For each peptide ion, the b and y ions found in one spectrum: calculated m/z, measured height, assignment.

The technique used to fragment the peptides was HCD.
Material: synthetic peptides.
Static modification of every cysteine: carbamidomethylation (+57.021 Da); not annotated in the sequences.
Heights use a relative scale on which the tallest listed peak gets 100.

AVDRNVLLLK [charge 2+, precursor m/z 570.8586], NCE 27
147.113 51 y(1)
171.113 2 b(2)
260.197 51 y(2)
328.180 5 b(6)++
373.281 16 y(3)
384.722 17 b(7)++
428.292 17 y(7)++
441.264 15 b(8)++
442.241 1 b(4)
485.806 3 y(8)++
486.365 5 y(4)
497.806 3 b(9)++
535.340 2 y(9)++
556.284 3 b(5)
585.433 1 y(5)
655.352 16 b(6)
699.476 1 y(6)
768.436 48 b(7)
881.520 100 b(8)
970.604 2 y(8)
994.604 61 b(9)

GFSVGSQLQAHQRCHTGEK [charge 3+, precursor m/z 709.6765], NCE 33
147.113 14 y(1)
205.097 14 b(2)
292.129 21 b(3)
434.225 9 y(4)
676.318 8 y(11)++
732.860 19 y(12)++
796.889 8 y(13)++
840.405 18 y(14)++
868.916 100 y(15)++
918.450 29 y(16)++
961.966 40 y(17)++

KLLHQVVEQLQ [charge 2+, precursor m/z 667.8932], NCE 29
147.076 100 y(1)
242.186 5 b(2)
260.160 25 y(2)
355.270 4 b(3)
388.219 2 y(3)
409.766 2 b(7)++
474.287 5 b(8)++
492.329 4 b(4)
517.262 2 y(4)
538.317 28 b(9)++
594.859 12 b(10)++
620.388 3 b(5)
719.456 7 b(6)
818.525 9 b(7)
947.567 9 b(8)
1075.626 12 b(9)
1188.710 10 b(10)

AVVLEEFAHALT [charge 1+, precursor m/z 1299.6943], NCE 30
171.113 5 b(2)
270.181 16 b(3)
383.265 9 b(4)
441.246 45 y(4)
641.350 30 b(6)
659.351 12 y(6)
788.419 35 b(7)
859.456 33 b(8)
917.436 5 y(8)
996.515 75 b(9)
1067.552 100 b(10)
1129.589 3 y(10)
1180.636 51 b(11)

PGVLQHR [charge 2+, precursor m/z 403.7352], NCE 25
155.081 43 b(2)
175.119 28 y(1)
254.150 35 b(3)
312.178 9 y(2)
326.698 17 y(5)++
355.209 25 y(6)++
367.234 6 b(4)
440.236 26 y(3)
553.320 69 y(4)
652.389 28 y(5)
709.410 100 y(6)

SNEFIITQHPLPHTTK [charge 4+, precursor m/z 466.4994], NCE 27
147.113 4 y(1)
202.082 34 b(2)
248.160 5 y(2)
292.164 3 y(5)++
310.843 1 y(8)+++
331.125 13 b(3)
349.208 6 y(3)
387.212 8 y(10)+++
397.232 9 y(7)++
424.907 18 y(11)+++
462.602 6 y(12)+++
465.761 22 y(8)++
478.193 5 b(4)
486.267 3 y(4)
511.624 2 y(13)+++
529.791 6 y(9)++
580.315 100 y(10)++
583.320 22 y(5)
591.277 3 b(5)
636.857 92 y(11)++
693.399 28 y(12)++
696.404 3 y(6)
766.933 4 y(13)++
793.457 44 y(7)
930.516 9 y(8)
1058.574 2 y(9)

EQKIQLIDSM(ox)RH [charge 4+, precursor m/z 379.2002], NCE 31
156.077 56 y(1)
258.108 2 b(2)
258.790 2 y(6)+++
273.626 61 y(4)++
296.485 1 y(7)+++
312.178 17 y(2)
331.140 98 y(5)++
387.682 83 y(6)++
419.564 5 y(10)+++
444.224 24 y(7)++
459.213 13 y(3)
508.253 4 y(8)++
546.245 49 y(4)
564.795 3 y(9)++
661.272 100 y(5)
774.356 15 y(6)
887.440 3 y(7)

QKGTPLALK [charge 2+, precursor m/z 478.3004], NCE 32
147.113 70 y(1)
257.161 1 b(2)
260.197 39 y(2)
271.189 1 y(5)++
314.182 1 b(3)
331.234 32 y(3)
348.706 2 b(7)++
414.271 13 y(8)++
415.230 1 b(4)
444.318 6 y(4)
541.371 90 y(5)
642.419 11 y(6)
696.404 4 b(7)
699.440 100 y(7)
809.488 5 b(8)
827.535 6 y(8)

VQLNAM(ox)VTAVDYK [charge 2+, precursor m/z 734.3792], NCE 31
147.113 8 y(1)
228.134 100 b(2)
310.176 29 y(2)
341.218 12 b(3)
425.203 21 y(3)
455.261 2 b(4)
471.734 1 y(8)++
507.252 2 y(9)++
524.271 10 y(4)
526.298 4 b(5)
564.274 2 y(10)++
595.309 13 y(5)
620.816 4 y(11)++
673.334 2 b(6)
684.845 3 y(12)++
696.356 26 y(6)
772.402 1 b(7)
795.425 17 y(7)
873.450 1 b(8)
942.460 13 y(8)
944.487 1 b(9)
1013.497 15 y(9)
1043.555 1 b(10)
1127.540 24 y(10)
1158.582 1 b(11)
1240.624 27 y(11)